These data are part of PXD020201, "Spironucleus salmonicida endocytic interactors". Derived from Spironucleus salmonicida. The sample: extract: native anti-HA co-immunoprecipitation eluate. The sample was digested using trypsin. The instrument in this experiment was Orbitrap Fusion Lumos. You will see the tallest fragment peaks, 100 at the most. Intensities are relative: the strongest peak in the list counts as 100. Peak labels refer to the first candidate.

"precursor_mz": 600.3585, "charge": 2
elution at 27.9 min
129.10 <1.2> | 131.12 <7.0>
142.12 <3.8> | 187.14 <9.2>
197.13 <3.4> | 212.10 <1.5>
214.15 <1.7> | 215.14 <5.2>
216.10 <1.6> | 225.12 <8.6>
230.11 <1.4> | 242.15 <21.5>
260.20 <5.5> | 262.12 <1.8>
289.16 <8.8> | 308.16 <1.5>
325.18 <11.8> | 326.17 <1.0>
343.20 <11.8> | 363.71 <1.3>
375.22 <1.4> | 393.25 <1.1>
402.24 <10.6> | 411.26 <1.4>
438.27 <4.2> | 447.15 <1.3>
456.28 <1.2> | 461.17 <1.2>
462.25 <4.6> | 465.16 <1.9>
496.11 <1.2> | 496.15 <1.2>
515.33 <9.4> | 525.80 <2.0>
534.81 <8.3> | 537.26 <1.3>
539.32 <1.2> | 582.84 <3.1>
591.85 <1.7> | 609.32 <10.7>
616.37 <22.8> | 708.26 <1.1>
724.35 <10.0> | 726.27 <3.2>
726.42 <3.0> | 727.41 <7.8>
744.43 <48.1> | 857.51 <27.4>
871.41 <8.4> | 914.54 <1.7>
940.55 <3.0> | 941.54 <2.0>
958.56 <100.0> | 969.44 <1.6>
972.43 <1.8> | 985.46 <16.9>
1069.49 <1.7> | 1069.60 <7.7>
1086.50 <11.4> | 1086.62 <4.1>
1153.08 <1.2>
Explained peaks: int(QT-H2O) = 212.10, a2 = 214.15, b2-NH3 = 225.12, int(QT) = 230.11, b2 = 242.15, y3 = 289.16, b3-H2O = 325.18, b3-NH3 = 326.17, b3 = 343.20, y7-H2O^2+ = 363.71, y4 = 402.24, b4-H2O = 438.27, b4 = 456.28, y5 = 515.33, y10-H2O^2+ = 534.81, y6 = 616.37, y7-H2O = 726.42, y7-NH3 = 727.41, y7 = 744.43, y8 = 857.51, y9-H2O = 940.55, y9-NH3 = 941.54, y9 = 958.56, y10-NH3 = 1069.60, y10 = 1086.62
Interpretation: IQTIQTLIGGR (almost certain)
Chemical formula: C52H94N16O16; Calculated mass: 1198.7034 Da; Mass error: -0.8 ppm; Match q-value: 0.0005; Source protein: Pyruvate-flavodoxin oxidoreductase 3 (SS50377_15961, K7REL0); Organism: Spironucleus salmonicida; Residues whose order the peaks leave open: G9-R11
Probably mixed in: ITNFDFSDIK, charge 2, m/z 600.30; its peaks: b2 = 215.14, y2 = 260.20, y3 = 375.22, y4 = 462.25, y5 = 609.32, y6 = 724.35, y7 = 871.41, y8 = 985.46, y9 = 1086.50